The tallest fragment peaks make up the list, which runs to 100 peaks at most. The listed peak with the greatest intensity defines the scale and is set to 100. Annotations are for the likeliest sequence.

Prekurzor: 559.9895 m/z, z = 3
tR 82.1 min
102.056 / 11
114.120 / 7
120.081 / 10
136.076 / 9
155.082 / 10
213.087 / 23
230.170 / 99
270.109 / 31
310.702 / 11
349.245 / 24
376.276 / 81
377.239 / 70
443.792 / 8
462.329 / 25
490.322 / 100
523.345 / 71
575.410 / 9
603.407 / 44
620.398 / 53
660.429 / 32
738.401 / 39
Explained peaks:
* 376.28 = y1 +K[+229.1629]
* 523.35 = y2 +F
* 620.40 = y3 +P
* 310.70 = y3²⁺
* 377.24 = b1 +[+229.1629]-F
* 490.32 = b2 +L
* 603.41 = b3 +I
* 660.43 = b4 +G
* 349.25 = a1
* 462.33 = a2
* 575.41 = a3
* 155.08 = int GP
* 213.09 = int PD
* 270.11 = int GPD
* 102.06 = imm. E
* 120.08 = imm. F
* 230.17 = cleaved tag
Best hit: [+229.1629]-FLIGPDGEPFK[+229.1629]
Confidence in the match: secure
Molecular formula: C75[13C]8H126N14[15N]2O20
Calculated mass: 1676.9543 Da
Mass error: -4.6 ppm
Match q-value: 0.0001
Protein: Glutathione peroxidase (gpx1a, A0A8M1N370)
Location: 158-168
Precursor neutral mass: 1676.947 Da
Residues whose order the peaks leave open: P5-E8

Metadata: Species sampled: Danio rerio. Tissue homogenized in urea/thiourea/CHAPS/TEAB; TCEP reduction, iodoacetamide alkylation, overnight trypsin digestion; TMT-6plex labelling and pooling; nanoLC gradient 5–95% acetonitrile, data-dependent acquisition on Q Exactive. Conditions of this sample: material: liver; time: 21 days exposure. The digesting enzyme was trypsin. Mass spectrometer: Q Exactive.